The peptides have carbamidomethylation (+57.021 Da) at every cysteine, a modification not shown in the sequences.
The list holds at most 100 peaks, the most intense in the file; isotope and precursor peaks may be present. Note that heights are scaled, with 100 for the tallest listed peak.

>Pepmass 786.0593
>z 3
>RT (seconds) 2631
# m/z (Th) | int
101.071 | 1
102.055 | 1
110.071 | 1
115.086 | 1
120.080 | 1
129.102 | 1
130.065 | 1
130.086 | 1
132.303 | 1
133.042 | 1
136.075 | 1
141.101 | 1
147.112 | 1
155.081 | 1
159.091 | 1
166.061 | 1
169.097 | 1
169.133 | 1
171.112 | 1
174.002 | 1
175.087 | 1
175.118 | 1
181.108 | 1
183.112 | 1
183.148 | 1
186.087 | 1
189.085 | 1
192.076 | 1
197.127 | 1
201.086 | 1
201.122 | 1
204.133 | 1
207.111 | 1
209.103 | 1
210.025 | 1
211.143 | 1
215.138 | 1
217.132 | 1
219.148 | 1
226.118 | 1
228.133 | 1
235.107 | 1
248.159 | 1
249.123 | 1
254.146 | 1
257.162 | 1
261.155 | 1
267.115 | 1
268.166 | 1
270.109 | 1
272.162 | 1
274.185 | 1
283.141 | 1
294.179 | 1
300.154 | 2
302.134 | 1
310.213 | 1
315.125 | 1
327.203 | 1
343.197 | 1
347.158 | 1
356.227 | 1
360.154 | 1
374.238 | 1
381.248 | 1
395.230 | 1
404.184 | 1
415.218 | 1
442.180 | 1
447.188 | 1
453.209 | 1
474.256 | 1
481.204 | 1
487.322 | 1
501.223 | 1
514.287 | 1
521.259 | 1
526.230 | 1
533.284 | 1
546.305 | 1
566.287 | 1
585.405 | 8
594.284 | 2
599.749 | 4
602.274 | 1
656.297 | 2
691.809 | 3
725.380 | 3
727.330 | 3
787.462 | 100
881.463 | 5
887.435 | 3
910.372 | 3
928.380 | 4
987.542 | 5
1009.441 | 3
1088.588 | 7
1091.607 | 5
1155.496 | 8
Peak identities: 110.071 -> immonium H, 129.102 -> y1-18, 130.086 -> y1-17, 133.042 -> immonium C(cam), 147.112 -> y1, 201.122 -> a2, 228.133 -> int VAG, 261.155 -> y2, 343.197 -> int AGLT, 356.227 -> y3-18, 374.238 -> y3, 453.209 -> a4, 481.204 -> b4, 487.322 -> y4, 566.287 -> a5, 594.284 -> b5, 910.372 -> b8-18, 928.380 -> b8, 987.542 -> y9, 1009.441 -> b9-18, 1088.588 -> y10, 1155.496 -> b11
Plausible peptides:
* LDDHISCSVAGLTSDANILINK	90%
PTMs: only the fixed ones | Formula: C99H166N28O36S | Monoisotopic mass: 2355.1740 Da | Error: -7.6 ppm | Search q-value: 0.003 | Protein match: Proteasome subunit alpha type (PPAR00522_LOCUS1130, A0A7S0YDQ4) | Residues: 71-92 | Observed mass: 2355.156 Da

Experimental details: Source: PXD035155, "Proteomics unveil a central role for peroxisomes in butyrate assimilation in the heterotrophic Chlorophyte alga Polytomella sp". Species: Polytomella sp. SAG 198.80. Experimental condition: strain: SAG 198.80; material: cells; medium: HAP medium with acetate (1 gC/L); time: exponential growth phase. Protein digestion was performed with trypsin. Recorded on Q Exactive HF.